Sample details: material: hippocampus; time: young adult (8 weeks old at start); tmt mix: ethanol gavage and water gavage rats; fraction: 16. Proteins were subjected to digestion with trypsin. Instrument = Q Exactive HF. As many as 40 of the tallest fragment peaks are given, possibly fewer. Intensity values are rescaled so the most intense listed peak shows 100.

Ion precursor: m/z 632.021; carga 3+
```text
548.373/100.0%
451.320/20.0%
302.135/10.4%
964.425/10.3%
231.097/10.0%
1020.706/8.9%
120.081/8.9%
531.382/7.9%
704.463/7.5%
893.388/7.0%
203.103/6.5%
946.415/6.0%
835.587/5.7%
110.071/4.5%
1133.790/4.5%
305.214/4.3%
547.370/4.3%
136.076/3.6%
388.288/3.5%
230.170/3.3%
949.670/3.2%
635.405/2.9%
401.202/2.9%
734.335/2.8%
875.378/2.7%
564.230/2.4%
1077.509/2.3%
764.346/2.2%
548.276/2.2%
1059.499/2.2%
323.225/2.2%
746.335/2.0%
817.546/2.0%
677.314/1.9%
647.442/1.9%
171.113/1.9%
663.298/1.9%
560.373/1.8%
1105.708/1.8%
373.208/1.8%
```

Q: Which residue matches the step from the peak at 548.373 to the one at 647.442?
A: Here the gap is 99.069, a match for valine (V) with its residue mass of 99.068.

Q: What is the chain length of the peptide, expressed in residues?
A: Length: 15 residues.

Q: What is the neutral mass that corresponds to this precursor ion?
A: M = (m/z − 1.00728) × 3 = 1893.041 Da.

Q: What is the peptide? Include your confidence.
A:
  TEAVFSEEALIGVPK[TMTpro] - 0.99

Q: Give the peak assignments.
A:
* 120.081 = immonium F
* 171.113 = internal-AV
* 203.103 = a2+
* 231.097 = b2+
* 302.135 = b3+
* 305.214 = tag ion
* 373.208 = a4+
* 401.202 = b4+
* 451.320 = y1+
* 548.276 = b5+
* 548.373 = y2+
* 647.442 = y3+
* 704.463 = y4+
* 746.335 = b7-H2O+
* 764.346 = b7+
* 817.546 = y5+
* 875.378 = b8-H2O+
* 893.388 = b8+
* 946.415 = b9-H2O+
* 964.425 = b9+
* 1059.499 = b10-H2O+
* 1077.509 = b10+

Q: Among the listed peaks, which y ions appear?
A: y1, y2, y3, y4 and y5.

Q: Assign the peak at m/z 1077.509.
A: The peak at m/z 1077.509 comes from b10+, that is, the first 10 residues (TEAVFSEEAL), charge 1+.